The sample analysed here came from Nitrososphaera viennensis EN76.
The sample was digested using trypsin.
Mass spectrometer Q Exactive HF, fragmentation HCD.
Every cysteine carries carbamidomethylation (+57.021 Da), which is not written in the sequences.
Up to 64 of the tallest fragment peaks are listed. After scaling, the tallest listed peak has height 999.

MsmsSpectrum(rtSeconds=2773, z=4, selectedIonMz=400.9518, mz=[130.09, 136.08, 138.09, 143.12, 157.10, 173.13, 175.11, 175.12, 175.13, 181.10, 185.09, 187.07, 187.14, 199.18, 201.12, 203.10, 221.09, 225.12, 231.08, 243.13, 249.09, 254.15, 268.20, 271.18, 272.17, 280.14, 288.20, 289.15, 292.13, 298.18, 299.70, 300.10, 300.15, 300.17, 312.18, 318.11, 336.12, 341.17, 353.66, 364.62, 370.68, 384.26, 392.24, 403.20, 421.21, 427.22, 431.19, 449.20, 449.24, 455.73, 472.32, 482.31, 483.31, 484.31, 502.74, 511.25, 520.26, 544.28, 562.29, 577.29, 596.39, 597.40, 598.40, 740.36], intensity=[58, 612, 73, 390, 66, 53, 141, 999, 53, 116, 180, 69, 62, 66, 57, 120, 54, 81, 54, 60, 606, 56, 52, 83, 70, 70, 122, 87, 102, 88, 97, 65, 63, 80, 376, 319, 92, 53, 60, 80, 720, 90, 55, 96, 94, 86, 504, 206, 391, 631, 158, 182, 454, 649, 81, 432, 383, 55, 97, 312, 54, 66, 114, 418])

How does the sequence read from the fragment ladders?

Neutral precursor mass: 1599.778 Da, from m/z 400.9518 at charge 4+.

y series | from C-terminus | start H2O + H+ (19.018):
y1 175.12: +156.10 = R
y2 312.18: +137.06 = H
y3 449.24: +137.06 = H
y4 577.29: +128.05 = Q
y5 740.36: +163.07 = Y
Mass difference, last y ion to MH+: 860.43 = residues left unassigned

b ions in order from the N-terminus, measured from a proton (1.007):
b2 249.09: +248.08 = a mass that would fit M(+15.99) + T
b3 336.12: +87.03 = S
b5 562.29: +226.17 = perhaps L/I + L/I

b 562.29 plus y 740.36 differs from the neutral mass plus two protons by 299.14 = residues left unassigned

Combined: <gap 248.08>S<gap 226.17><gap 299.14>YQHHR. These steps give only the mass of each gap.

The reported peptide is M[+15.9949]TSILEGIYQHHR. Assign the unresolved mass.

Gap 248.08 -> M[+15.9949]T (248.083)
Gap 226.17 -> IL (226.168)
Gap 299.14 -> EGI (299.148)
Whole peptide: calculated 1599.783 Da, measured 1599.778.

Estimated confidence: confident
Fragment assignments: y1 = 175.12 | y2 = 312.18 | y3 = 449.24 | y3 2+ = 225.12 | y4 = 577.29 | y4 2+ = 289.15 | y5 = 740.36 | y5 2+ = 370.68 | y6 2+ = 427.22 | y7 2+ = 455.73 | y8 2+ = 520.26 | b2 = 249.09 | b3 = 336.12 | b5 = 562.29 | y8-H2O 2+ = 511.25 | b2-CH4SO = 185.09 | b2-H2O = 231.08 | b3-H2O = 318.11 | b4-H2O = 431.19 | b5-H2O = 544.28 | a2 = 221.09 | internal-SI-CO = 173.13 | internal-EG = 187.07 | internal-SI = 201.12 | internal-LE = 243.13 | internal-YQ = 292.13 | internal-LEG = 300.15 | immonium Y = 136.08